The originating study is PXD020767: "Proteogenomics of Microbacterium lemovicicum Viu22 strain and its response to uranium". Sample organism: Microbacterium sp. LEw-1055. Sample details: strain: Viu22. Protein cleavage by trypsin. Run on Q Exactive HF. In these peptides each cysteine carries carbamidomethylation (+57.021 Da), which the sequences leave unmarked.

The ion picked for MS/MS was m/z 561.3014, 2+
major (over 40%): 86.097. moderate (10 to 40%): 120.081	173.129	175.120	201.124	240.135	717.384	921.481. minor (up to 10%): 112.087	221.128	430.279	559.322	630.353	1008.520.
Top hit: LSGFSAELAAR
Estimated probability: 0.99
Mods: none
Molecular formula: C49H80N14O16
Theoretical neutral mass: 1120.5877 Da
Error: +0.5 ppm
Explained intensity: 98%
Bonds covered: 7 of 10
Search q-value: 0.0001
Observed mass: 1120.588 Da
Order not fixed by the main ion series: G3-F4, L8-A10
Assigned peaks:
immonium L/I: 86.097
immonium R-NH3: 112.087
immonium F: 120.081
a2: 173.129
y1: 175.120
b2: 201.124
b3-H2O: 240.135
y4: 430.279
y5: 559.322
y6: 630.353
y7: 717.384
y9: 921.481
y10: 1008.520